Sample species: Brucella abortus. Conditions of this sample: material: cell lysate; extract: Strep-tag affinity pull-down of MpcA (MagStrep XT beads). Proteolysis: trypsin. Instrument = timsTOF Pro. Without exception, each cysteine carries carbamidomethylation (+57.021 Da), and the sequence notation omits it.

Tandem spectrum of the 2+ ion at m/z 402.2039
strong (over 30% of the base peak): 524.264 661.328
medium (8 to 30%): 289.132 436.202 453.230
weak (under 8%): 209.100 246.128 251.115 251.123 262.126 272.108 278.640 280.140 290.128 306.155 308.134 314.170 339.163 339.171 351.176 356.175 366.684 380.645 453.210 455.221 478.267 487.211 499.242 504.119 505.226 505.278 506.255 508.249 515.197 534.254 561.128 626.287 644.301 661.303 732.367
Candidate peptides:
- AAHAFMR | firm
Modified residues: none; Formula: C35H54N12O8S; Monoisotopic mass: 802.3908 Da; Precursor error: +3.0 ppm; Share of listed intensity explained: 76%; Bond coverage: 5 of 6; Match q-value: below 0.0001; Source protein: Triosephosphate isomerase (tpiA, Q57D01); Protein's organism: Brucella abortus
Interpreted peaks:
y4	524.264
y5	661.328
y3	453.230
y2-17	289.132
y3-17	436.202
y6	732.367
b3	280.140
b3-18	262.126
y6^2+	366.684
y4-18	506.255
y5-17	644.301
b4	351.176
y2	306.155
internal HAFM	487.211